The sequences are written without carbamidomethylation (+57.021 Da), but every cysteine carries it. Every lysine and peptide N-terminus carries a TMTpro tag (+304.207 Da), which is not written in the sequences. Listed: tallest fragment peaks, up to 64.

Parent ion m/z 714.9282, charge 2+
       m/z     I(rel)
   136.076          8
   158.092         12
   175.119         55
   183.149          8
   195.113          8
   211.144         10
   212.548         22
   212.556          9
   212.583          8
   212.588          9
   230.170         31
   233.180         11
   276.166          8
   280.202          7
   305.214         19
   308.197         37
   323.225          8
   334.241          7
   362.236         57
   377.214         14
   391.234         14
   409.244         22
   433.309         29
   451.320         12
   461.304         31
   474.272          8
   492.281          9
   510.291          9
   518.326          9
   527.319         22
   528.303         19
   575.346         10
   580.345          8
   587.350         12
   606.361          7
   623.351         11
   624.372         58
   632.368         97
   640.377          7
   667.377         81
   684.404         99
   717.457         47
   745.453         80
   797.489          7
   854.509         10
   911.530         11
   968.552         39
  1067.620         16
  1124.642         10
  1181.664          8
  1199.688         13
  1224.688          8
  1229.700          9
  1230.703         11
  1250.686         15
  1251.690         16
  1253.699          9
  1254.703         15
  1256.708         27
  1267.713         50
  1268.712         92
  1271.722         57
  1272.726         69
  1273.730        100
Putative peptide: GVGGGIPPITTR
Certainty: 99%
Also possible: none in contention
Modified residues: only the fixed ones; Molecular formula: C57[13C]7H110N16[15N]2O18; Monoisotopic mass: 1427.8421 Da; Intensity explained: 51%; Bond coverage: 10 of 11; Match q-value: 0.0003; Precursor neutral mass: 1427.842 Da; Order not fixed by the main ion series: P8-I9
Peaks accounted for:
158.092	y1-NH3
175.119	y1
183.149	internal IP-CO
195.113	internal PP
211.144	internal IP
276.166	y2
305.214	tag ion
308.197	internal IPP
334.241	a1
362.236	b1
377.214	y3
409.244	internal PPIT
433.309	a2
461.304	b2
510.291	internal PPITT
518.326	b3
575.346	b4
587.350	y5
632.368	b5
667.377	y6-NH3
684.404	y6
717.457	a6
745.453	b6
797.489	y7
854.509	y8
911.530	y9
968.552	y10
1067.620	y11

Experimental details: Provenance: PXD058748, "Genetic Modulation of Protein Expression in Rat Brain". This one is from Rattus norvegicus. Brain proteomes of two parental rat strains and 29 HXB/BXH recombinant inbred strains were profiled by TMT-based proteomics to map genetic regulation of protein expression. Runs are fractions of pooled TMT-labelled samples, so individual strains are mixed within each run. Recorded for this sample: material: whole brain. The proteins had been digested by trypsin. The instrument was Orbitrap Fusion, and the fragmentation method was HCD.